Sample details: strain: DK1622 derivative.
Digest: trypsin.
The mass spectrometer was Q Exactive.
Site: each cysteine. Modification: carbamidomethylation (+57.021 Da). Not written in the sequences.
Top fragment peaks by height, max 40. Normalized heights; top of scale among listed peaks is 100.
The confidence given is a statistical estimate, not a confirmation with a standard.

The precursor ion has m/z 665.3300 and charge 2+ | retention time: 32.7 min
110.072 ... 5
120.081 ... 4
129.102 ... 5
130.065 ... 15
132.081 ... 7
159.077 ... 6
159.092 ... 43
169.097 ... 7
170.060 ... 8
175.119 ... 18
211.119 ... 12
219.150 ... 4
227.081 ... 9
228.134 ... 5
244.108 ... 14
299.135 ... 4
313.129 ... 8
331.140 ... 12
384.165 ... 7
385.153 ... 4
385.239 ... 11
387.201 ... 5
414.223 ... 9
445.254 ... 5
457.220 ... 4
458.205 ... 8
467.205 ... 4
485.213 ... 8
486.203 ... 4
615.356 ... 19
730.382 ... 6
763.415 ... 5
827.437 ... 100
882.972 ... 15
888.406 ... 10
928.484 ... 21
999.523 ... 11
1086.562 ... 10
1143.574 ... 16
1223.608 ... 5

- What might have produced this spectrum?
  WGSATPDAVQAAR 0.99

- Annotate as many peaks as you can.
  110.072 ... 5 ?
120.081 ... 4 ?
129.102 ... 5 ?
130.065 ... 15 ?
132.081 ... 7 ?
159.077 ... 6 internal SA
159.092 ... 43 Imm-W
169.097 ... 7 ?
170.060 ... 8 ?
175.119 ... 18 y1+
211.119 ... 12 ?
219.150 ... 4 ?
227.081 ... 9 ?
228.134 ... 5 internal VQ
244.108 ... 14 b2+
299.135 ... 4 ?
313.129 ... 8 b3-H2O+
331.140 ... 12 b3+
384.165 ... 7 b4-H2O+
385.153 ... 4 ?
385.239 ... 11 ?
387.201 ... 5 ?
414.223 ... 9 y8++
445.254 ... 5 y4+
457.220 ... 4 ?
458.205 ... 8 ?
467.205 ... 4 ?
485.213 ... 8 b5-H2O+
486.203 ... 4 ?
615.356 ... 19 y6+
730.382 ... 6 y7+
763.415 ... 5 ?
827.437 ... 100 y8+
882.972 ... 15 ?
888.406 ... 10 ?
928.484 ... 21 y9+
999.523 ... 11 y10+
1086.562 ... 10 y11+
1143.574 ... 16 y12+
1223.608 ... 5 ?

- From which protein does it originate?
  DNA helicase (MXAN_0520, Q1DEY4), residues 652 to 664.